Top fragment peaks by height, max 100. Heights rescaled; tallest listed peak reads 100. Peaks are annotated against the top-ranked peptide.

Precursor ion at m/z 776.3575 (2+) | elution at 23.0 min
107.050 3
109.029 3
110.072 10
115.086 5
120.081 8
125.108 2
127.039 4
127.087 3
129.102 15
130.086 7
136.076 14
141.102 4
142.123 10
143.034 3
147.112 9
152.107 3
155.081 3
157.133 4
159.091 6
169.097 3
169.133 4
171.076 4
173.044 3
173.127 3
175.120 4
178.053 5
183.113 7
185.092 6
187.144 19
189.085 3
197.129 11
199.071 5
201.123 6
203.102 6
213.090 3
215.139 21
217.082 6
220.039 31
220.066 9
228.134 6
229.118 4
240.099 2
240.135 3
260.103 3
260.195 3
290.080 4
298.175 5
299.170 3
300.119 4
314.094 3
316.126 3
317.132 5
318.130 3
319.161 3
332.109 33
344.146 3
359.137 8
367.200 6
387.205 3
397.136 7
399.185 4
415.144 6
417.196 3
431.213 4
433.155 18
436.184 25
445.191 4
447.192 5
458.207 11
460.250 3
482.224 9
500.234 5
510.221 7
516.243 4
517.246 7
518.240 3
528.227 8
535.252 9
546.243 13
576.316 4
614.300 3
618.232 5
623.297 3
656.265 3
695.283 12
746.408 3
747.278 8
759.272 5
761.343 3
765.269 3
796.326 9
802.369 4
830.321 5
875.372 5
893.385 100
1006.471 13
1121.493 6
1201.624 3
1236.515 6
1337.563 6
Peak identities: 147.112: y1 +K | 436.184: y3 +C[+57.0215]E | 535.252: y4 +V | 695.283: y5 +C[+57.0215] | 796.326: y6 +T | 893.385: y7 +P | 447.192: y7^2 | 1006.471: y8 +I | 1121.493: y9 +D | 1236.515: y10 +D | 1337.563: y11 +T | 215.139: b2 +IT | 431.213: b4 +TD | 546.243: b5 +D | 129.102: y1-18 | 130.086: y1-17 | 517.246: y4-18 | 875.372: y7-18 | 197.129: b2-18 | 298.175: b3-18 | 528.227: b5-18 | 187.144: a2 | 518.240: a5 | 185.092: int(TT-18) | 189.085: int(TD-28) | 199.071: int(TD-18) | 201.123: int(DI-28) | 203.102: int(TT) | 217.082: int(TD) | 229.118: int(DI) | 260.103: int(C[+57.0215]V) | 290.080: int(C[+57.0215]E) | 300.119: int(TTD-18) | 318.130: int(TTD) | 332.109: int(TDD) | 344.146: int(DDI) | 359.137: int(PTC[+57.0215]) | 433.155: int(TTDD) | 445.191: int(TDDI) | 458.207: int(PTC[+57.0215]V) | 618.232: int(PTC[+57.0215]VC[+57.0215]) | 747.278: int(PTC[+57.0215]VC[+57.0215]E)
Rank 1: ITTDDIPTC[+57.0215]VC[+57.0215]EK
Certainty: almost certain, 99%
Elemental formula: C63H106N16O25S2 | Theoretical neutral mass: 1550.6956 Da | Intensity explained: 62% | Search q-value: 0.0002 | Protein: Rifin (PF3D7_0222600, O96289) | Residues: 116-128 | Neutral mass: 1550.700 Da

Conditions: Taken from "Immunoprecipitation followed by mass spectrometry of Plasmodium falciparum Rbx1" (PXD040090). This one is from Plasmodium falciparum 3D7. Recorded for this sample: genotype: episomal PfRbx1-myc expression; treatment: Myc-Trap immunoprecipitation; extract: anti-Myc immunoprecipitate eluate. The digestion used trypsin. Measured on Q Exactive HF (HCD).